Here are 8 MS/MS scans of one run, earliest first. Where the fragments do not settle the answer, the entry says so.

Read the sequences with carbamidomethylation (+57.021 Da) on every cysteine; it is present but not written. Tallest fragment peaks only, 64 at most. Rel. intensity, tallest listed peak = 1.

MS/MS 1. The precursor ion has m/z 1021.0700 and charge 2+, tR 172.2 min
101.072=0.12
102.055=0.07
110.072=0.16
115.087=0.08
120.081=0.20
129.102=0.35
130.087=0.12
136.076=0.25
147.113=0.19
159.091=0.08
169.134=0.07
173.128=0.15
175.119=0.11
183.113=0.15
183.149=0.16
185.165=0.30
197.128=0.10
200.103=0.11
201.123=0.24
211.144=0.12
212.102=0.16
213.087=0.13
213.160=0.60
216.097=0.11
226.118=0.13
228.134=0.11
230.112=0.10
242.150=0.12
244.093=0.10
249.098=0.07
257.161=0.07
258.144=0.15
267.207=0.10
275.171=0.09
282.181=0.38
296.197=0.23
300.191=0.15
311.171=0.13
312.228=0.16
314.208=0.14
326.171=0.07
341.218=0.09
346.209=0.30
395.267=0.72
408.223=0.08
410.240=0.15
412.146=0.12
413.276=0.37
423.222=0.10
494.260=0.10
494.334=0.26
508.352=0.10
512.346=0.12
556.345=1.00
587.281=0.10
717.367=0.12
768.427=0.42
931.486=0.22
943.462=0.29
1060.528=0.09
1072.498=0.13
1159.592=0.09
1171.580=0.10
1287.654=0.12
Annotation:
y1 +K: 147.113
y2 +Q: 275.171
y3 +A: 346.209
y5 +PI: 556.345
y7 +PD: 768.427
y8 +Y: 931.486
y9 +E: 1060.528
y10 +V: 1159.592
y12 +GA: 1287.654
b2 +VL: 213.160
b3 +V: 312.228
b4 +T: 413.276
b5 +V: 512.346
y1-18: 129.102
y1-17: 130.087
y2-18: 257.161
y2-17: 258.144
b4-18: 395.267
b5-18: 494.334
a2: 185.165
internal VT-28: 173.128
internal VT-18: 183.113
internal PI-28: 183.149
internal AQ: 200.103
internal VT: 201.123
internal PI: 211.144
internal PD: 213.087
internal GAV: 228.134
internal IQ: 242.150
internal PIA: 282.181
internal LVT-18: 296.197
internal VTV: 300.191
internal LVT: 314.208
internal DPI: 326.171
internal VIQ: 341.218
internal PIAQ: 410.240
internal PDPI: 423.222
internal PDPIA: 494.260
Q immonium: 101.072
E immonium: 102.055
Y immonium: 136.076
Proposed peptide: VLVTVIQGAVEYPDPIAQK isolated at M+1
Confidence in the match: 0.75
Not ruled out: VLVTVIQ[Deamidated]GAVEYPDPIAQK 0.15
Either deamidation, or the instrument picked a heavier isotope.

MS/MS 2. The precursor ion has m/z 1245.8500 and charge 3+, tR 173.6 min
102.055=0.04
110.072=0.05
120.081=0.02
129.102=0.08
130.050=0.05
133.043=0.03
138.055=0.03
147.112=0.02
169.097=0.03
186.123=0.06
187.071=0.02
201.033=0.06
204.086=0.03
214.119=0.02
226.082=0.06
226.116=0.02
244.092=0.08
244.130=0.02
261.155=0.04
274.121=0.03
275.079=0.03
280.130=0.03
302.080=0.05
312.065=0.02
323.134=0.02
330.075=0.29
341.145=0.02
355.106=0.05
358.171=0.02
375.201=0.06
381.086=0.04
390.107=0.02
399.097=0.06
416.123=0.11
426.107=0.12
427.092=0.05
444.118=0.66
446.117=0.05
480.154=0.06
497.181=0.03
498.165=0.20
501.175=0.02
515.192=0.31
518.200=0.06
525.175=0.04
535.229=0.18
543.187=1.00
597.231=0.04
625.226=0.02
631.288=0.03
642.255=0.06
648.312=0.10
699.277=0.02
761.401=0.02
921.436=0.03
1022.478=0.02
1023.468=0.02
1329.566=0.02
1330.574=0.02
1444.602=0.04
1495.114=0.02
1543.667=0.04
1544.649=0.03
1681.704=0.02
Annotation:
y1 +K: 147.112
y2 +N: 261.155
y3 +N: 375.201
y4 +C: 535.229
y5 +I: 648.312
y6 +I: 761.401
y7 +C: 921.436
y8 +T: 1022.478
y10 +CF: 1329.566
y11 +D: 1444.602
y12 +V: 1543.667
b3 +[Carbamyl]-CGE: 390.107
y1-18: 129.102
y2-17: 244.130
y3-17: 358.171
y4-17: 518.200
y5-17: 631.288
E immonium: 102.055
H immonium: 110.072
F immonium: 120.081
C(cam) immonium: 133.043
y10 iso1: 1330.574
Proposed peptide: [Carbamyl]-CGENVVGEGTGCTAMDQVFHVDCFTCIICNNK
Confidence in the match: 0.90
Not ruled out: nothing close
Calculated mass: 3734.5350 Da | Bond coverage: 12 of 31 | Order not shown by the fragments: C1-E3, N4-H20, C23-F24

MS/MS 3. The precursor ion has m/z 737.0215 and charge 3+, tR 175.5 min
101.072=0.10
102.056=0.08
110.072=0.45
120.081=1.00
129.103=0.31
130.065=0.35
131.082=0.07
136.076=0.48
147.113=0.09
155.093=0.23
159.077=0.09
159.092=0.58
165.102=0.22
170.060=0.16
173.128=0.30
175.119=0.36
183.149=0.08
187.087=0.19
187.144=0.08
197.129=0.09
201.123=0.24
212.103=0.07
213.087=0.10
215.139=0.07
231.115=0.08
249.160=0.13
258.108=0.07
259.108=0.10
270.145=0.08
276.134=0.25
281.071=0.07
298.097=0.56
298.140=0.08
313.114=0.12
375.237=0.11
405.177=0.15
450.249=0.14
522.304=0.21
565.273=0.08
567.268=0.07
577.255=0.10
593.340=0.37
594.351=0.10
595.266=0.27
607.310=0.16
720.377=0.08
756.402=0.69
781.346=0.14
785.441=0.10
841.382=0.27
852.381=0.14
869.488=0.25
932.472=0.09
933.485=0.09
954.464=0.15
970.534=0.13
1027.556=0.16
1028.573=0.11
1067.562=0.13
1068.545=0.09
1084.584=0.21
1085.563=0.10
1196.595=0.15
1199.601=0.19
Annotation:
y1 +R: 175.119
y3 +SL: 375.237
y4 +F: 522.304
y5 +A: 593.340
y6 +Y: 756.402
y7 +I: 869.488
y8 +T: 970.534
y9 +G: 1027.556
y10 +G: 1084.584
y11 +N[Deamidated]: 1199.601
b2 +HC: 298.097
b5 +PSL: 595.266
b5^2+: 298.140
b6 +W: 781.346
b7 +A: 852.381
y10-17: 1067.562
b5-18: 577.255
a5: 567.268
internal GT-28: 131.082
internal GT: 159.077
internal SL-28: 173.128
internal TI-28: 187.144
internal TI-18: 197.129
internal SL: 201.123
internal TI: 215.139
H immonium: 110.072
F immonium: 120.081
Y immonium: 136.076
W immonium: 159.092
Proposed peptide: HCPSLWAGTN[Deamidated]GGTIYAFSLR
Confidence in the match: 0.99
Not ruled out: nothing close
Calculated mass: 2208.0422 Da | Bond coverage: 14 of 19 | Order not shown by the fragments: H1-C2, P3-L5, G8-T9, S18-L19

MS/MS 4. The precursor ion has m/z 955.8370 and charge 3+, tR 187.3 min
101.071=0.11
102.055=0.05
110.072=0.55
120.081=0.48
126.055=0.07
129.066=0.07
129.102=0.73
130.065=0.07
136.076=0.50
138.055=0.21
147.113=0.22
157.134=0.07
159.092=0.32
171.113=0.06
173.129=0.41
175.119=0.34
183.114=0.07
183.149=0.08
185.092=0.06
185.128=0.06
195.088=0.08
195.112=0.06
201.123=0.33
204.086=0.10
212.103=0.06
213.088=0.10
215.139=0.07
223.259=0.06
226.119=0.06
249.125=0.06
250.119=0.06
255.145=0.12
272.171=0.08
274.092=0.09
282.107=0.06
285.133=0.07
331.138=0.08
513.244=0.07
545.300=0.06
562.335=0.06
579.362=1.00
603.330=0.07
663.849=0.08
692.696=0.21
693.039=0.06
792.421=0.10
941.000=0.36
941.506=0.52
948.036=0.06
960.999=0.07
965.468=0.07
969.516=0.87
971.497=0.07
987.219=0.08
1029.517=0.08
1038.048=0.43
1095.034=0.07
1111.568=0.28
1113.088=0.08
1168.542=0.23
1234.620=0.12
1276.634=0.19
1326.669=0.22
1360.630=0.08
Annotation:
y1 +R: 175.119
y2 +P: 272.171
y5 +PPI: 579.362
y11: 1326.669
y11^2+: 663.849
y13^2+ +TR: 792.421
y16^2+ +PSL: 941.000
y17^2+ +G: 969.516
y18^2+ +H: 1038.048
y19^2+ +F: 1111.568
y22^2+ +SGW: 1276.634
b2 +LS: 201.123
y2-17: 255.145
y5-17: 562.335
y17-17^2+: 960.999
y18-17^2+: 1029.517
b2-18: 183.114
a2: 173.129
internal PS: 185.092
internal HG: 195.088
internal PP: 195.112
internal PN: 212.103
internal LT: 215.139
internal FH: 285.133
internal SGW: 331.138
E immonium: 102.055
H immonium: 110.072
F immonium: 120.081
Y immonium: 136.076
W immonium: 159.092
y16^2+ iso1: 941.506
Proposed peptide: LSISGWFHGPSLTRPPNYFEPPIPR
Confidence in the match: 0.90
Not ruled out: nothing close
Calculated mass: 2864.4762 Da | Bond coverage: 11 of 24 | Order not shown by the fragments: L1-S2, S4-W6, P10-L12, T13-R14, P15-E20, P21-I23

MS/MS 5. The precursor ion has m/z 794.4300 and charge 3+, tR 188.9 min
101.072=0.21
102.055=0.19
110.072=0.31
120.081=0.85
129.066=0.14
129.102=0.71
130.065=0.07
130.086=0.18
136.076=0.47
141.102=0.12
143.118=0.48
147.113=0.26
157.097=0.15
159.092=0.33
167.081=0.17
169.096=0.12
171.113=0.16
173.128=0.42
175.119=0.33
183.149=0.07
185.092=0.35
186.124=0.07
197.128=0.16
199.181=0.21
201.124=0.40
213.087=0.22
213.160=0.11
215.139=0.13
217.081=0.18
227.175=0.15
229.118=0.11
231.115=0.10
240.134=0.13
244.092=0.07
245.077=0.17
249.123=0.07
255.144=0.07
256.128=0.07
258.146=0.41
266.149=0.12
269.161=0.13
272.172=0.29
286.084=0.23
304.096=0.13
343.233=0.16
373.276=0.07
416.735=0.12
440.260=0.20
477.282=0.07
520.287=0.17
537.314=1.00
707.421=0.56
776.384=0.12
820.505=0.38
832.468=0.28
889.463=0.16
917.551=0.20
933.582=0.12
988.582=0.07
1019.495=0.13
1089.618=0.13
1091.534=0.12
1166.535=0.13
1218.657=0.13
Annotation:
y1 +R: 175.119
y2 +P: 272.172
y4 +PA: 440.260
y5 +P: 537.314
y5^2+: 269.161
y7 +GI: 707.421
y8 +I: 820.505
y9 +L: 933.582
b2 +[Carbamyl]-EM: 304.096
y2-17: 255.144
y5-17: 520.287
b2-18: 286.084
internal AGD: 244.092
internal PPA: 266.149
Q immonium: 101.072
E immonium: 102.055
F immonium: 120.081
Proposed peptide: [Carbamyl]-EMAGDNKLLGQFTLIGIPPAPR
Confidence in the match: 0.90
Not ruled out: nothing close
Calculated mass: 2380.2573 Da | Bond coverage: 8 of 21 | Order not shown by the fragments: E1-M2, A3-T13, G16-I17, P19-A20

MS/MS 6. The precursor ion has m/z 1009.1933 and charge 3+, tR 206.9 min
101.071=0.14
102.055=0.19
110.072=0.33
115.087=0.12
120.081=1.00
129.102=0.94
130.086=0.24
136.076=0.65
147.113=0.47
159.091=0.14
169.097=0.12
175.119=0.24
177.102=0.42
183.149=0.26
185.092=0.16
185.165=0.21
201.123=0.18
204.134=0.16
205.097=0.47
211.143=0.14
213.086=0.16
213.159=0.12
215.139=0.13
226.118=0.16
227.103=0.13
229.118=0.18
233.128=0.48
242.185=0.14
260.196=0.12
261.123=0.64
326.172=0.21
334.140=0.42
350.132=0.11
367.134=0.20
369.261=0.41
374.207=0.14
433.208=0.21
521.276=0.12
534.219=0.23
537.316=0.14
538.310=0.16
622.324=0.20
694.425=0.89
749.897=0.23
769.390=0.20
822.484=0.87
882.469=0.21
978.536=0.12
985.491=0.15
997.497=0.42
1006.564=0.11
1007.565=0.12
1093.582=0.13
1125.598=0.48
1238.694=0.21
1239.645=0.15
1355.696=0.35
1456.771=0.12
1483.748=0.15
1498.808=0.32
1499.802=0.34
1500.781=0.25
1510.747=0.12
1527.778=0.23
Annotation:
y1 +K: 147.113
y2 +I: 260.196
y4 +CT: 521.276
y5 +T: 622.324
y6 +F: 769.390
y7 +L: 882.469
y8 +D: 997.497
y9 +K: 1125.598
y10 +I: 1238.694
y12 +PY: 1498.808
y12^2+: 749.897
b2 +VI: 213.159
b3 +R: 369.261
b6 +PLD: 694.425
b7 +Q: 822.484
b9 +PS: 1006.564
b12 +SFD: 1355.696
b14 +AT: 1527.778
y1-18: 129.102
y1-17: 130.086
y2-18: 242.185
b14-17: 1510.747
a2: 185.165
internal PL-28: 183.149
internal PS: 185.092
internal LD-28: 201.123
internal PL: 211.143
internal TI: 215.139
internal QP: 226.118
internal LD: 229.118
internal PY-28: 233.128
internal PY: 261.123
internal PLD: 326.172
internal FDA: 334.140
internal SFD: 350.132
internal PYI: 374.207
internal ATPY: 433.208
internal PSSFD: 534.219
Q immonium: 101.071
F immonium: 120.081
Y immonium: 136.076
b9 iso1: 1007.565
y12 iso1: 1499.802
Proposed peptide: VIRPLDQPSSFDATPYIKDLFTCTIK
Confidence in the match: 0.99
Not ruled out: nothing close
Calculated mass: 3024.5630 Da | Bond coverage: 16 of 25 | Order not shown by the fragments: V1-I2, P4-D6, P8-S9, S10-D12, A13-T14, P15-Y16, C23-T24

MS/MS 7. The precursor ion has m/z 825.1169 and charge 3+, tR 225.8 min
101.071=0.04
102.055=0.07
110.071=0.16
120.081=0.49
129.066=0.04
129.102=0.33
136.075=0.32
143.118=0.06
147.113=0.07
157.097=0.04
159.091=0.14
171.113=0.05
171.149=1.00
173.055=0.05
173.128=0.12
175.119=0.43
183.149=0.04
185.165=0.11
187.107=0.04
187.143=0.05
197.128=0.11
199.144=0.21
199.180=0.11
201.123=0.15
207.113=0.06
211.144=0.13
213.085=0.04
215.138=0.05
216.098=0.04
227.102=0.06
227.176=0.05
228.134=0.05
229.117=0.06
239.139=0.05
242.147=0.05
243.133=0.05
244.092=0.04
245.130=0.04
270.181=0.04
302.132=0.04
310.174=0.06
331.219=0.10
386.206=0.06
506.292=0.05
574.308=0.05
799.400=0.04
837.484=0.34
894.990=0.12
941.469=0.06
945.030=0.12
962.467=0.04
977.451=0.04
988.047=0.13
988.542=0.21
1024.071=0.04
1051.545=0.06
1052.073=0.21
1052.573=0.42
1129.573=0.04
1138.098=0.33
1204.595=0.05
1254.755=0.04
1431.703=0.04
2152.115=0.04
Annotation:
y1 +R: 175.119
y2 +R: 331.219
y4 +NE: 574.308
y13^2+: 837.484
y14^2+ +D: 894.990
y16^2+ +SV: 988.047
y18^2+ +GA: 1052.073
y20^2+ +GD: 1138.098
b2 +VV: 199.144
y6-17: 799.400
y7-17: 962.467
y9-17: 1204.595
y20-17^2+: 1129.573
a2: 171.149
internal GA-28: 101.071
internal GA: 129.066
internal VG-28: 129.102
internal VG: 157.097
internal GD: 173.055
internal SV: 187.107
internal LL-28: 199.180
internal DL-28: 201.123
internal LE-28: 215.138
internal GAS: 216.098
internal LL: 227.176
internal DL: 229.117
internal LE: 243.133
internal EN: 244.092
internal SVD: 302.132
E immonium: 102.055
Y immonium: 136.075
y16^2+ iso1: 988.542
y18^2+ iso1: 1052.573
Proposed peptide: VVGDGASVDLLLLELYLENERR
Confidence in the match: 0.90
Not ruled out: nothing close
Calculated mass: 2472.3224 Da | Bond coverage: 8 of 21 | Order not shown by the fragments: G3-D4, G5-A6, S7-V8, L10-E18, N19-E20

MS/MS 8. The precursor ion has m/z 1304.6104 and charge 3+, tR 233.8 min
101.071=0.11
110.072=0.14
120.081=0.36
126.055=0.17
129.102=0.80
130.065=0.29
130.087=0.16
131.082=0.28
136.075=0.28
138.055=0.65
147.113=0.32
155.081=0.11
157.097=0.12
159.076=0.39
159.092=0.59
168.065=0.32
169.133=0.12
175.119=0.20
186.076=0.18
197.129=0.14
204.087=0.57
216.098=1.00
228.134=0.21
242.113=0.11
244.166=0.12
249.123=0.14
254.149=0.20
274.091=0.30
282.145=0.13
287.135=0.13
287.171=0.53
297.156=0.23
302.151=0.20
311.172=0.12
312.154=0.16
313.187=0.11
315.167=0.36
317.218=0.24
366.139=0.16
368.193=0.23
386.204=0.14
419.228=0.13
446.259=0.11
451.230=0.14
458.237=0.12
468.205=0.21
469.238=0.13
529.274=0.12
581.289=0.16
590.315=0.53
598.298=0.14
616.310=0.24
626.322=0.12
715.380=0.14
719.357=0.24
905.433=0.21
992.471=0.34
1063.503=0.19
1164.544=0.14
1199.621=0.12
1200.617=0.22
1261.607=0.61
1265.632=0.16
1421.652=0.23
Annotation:
y1 +K: 147.113
y3 +GL: 317.218
y4 +E: 446.259
y6 +GS: 590.315
y7 +E: 719.357
y8 +W: 905.433
y9 +S: 992.471
y10 +A: 1063.503
y11 +T: 1164.544
y12 +P: 1261.607
b2 +SA: 159.076
b3 +G: 216.098
b4 +V: 315.167
b5 +A: 386.204
y1-18: 129.102
y1-17: 130.087
b4-18: 297.156
b5-18: 368.193
b6-18: 469.238
b7-18: 616.310
b8-18: 715.380
a2: 131.082
a4: 287.171
internal GV: 157.097
internal AGV: 228.134
internal TF: 249.123
internal VATF: 419.228
Q immonium: 101.071
F immonium: 120.081
Y immonium: 136.075
W immonium: 159.092
Proposed peptide: SAGVATFVIQEEFDRFTGYWWCPTASWEGSEGLK
Confidence in the match: 0.90
Not ruled out: nothing close
Calculated mass: 3910.7937 Da | Bond coverage: 14 of 33 | Order not shown by the fragments: S1-A2, T6-C22, G29-S30, G32-L33

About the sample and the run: The specimen is from Homo sapiens. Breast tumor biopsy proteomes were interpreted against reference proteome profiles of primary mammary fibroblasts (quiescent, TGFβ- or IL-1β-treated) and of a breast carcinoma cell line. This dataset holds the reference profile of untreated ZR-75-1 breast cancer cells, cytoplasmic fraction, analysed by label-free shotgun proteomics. Proteins were cut into peptides with trypsin. Fragmentation = HCD.